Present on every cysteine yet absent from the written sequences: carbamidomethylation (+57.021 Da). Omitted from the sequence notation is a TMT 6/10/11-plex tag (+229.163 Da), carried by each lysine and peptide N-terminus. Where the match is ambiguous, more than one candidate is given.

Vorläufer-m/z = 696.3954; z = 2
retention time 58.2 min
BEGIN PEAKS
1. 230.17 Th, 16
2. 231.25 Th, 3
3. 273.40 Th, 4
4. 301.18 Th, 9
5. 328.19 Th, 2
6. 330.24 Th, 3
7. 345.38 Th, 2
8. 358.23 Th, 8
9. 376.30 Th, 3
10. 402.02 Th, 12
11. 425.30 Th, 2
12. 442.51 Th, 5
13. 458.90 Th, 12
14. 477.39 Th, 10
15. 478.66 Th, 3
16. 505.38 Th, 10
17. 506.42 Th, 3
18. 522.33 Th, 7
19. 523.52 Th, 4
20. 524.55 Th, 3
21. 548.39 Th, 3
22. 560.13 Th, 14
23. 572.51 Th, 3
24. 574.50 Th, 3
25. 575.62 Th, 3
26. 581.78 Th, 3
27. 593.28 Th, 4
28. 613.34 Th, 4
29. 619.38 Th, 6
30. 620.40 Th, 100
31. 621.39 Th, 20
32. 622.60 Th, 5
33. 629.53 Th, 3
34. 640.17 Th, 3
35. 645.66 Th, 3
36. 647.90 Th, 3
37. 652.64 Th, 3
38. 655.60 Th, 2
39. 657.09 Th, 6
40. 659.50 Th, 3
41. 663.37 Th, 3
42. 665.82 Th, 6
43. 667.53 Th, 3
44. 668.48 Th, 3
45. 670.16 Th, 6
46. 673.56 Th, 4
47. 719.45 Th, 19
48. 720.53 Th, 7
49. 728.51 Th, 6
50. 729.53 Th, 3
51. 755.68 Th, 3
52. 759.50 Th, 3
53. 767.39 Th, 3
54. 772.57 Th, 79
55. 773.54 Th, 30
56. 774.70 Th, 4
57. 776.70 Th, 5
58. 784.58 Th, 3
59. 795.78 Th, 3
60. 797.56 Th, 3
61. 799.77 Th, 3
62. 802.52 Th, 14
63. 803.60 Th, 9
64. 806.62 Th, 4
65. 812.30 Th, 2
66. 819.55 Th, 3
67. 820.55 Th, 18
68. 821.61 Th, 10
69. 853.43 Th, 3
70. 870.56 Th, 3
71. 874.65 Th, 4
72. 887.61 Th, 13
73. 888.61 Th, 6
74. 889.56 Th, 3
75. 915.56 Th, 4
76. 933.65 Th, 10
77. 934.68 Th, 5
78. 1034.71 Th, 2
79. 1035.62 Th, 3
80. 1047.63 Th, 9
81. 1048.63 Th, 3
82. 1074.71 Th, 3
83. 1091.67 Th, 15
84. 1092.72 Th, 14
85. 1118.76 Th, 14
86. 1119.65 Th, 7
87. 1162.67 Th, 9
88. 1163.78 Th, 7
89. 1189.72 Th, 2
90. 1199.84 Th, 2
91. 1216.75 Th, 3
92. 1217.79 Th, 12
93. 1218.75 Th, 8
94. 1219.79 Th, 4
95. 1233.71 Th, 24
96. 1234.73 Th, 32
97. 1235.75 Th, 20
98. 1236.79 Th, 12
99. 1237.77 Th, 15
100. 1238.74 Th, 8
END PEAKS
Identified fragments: 345.38 = y3; 572.51 = y5; 673.56 = y6; 772.57 = y7; 887.61 = y8; 1034.71 = y9; 1091.67 = y10; 301.18 = b1; 358.23 = b2; 505.38 = b3; 620.40 = b4; 719.45 = b5; 820.55 = b6; 933.65 = b7; 1047.63 = b8; 1118.76 = b9; 1217.79 = b10; 870.56 = y8-NH3; 802.52 = b6-H2O; 915.56 = b7-H2O; 1199.84 = b10-H2O; 273.40 = a1; 330.24 = a2; 477.39 = a3; 506.42 = b3 isotope; 621.39 = b4 isotope; 720.53 = b5 isotope; 773.54 = y7 isotope; 803.60 = b6-H2O isotope; 821.61 = b6 isotope; 888.61 = y8 isotope; 934.68 = b7 isotope; 1048.63 = b8 isotope; 1119.65 = b9 isotope; 1218.75 = b10 isotope
Best hit: AGFDVTINAVR (99%)
Mods: only the fixed ones
Formula: C59[13C]4H103N16[15N]O18
Calculated mass: 1390.7772 Da
Precursor mass error: -0.7 ppm
Share of listed intensity explained: 56%
Bonds covered: 10 of 10
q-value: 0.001
Neutral mass: 1390.776 Da

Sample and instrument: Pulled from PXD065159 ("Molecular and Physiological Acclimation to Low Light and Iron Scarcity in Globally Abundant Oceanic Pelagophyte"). Source organism: Pelagomonas calceolata. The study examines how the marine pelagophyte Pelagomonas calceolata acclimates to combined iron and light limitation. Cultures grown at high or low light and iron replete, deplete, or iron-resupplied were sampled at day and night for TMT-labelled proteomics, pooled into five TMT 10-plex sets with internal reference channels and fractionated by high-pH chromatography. Sample details: strain: CCMP1756; material: cells; medium: Aquil synthetic seawater; mixed conditions: iron replete, deplete and resupply at high and low light, day and night, plus pooled reference; fraction: 10. The digest was prepared with trypsin. Tandem mass spectra were obtained on LTQ Orbitrap Velos by means of CID fragmentation. The fragment scans are low resolution (about ±0.5 m/z).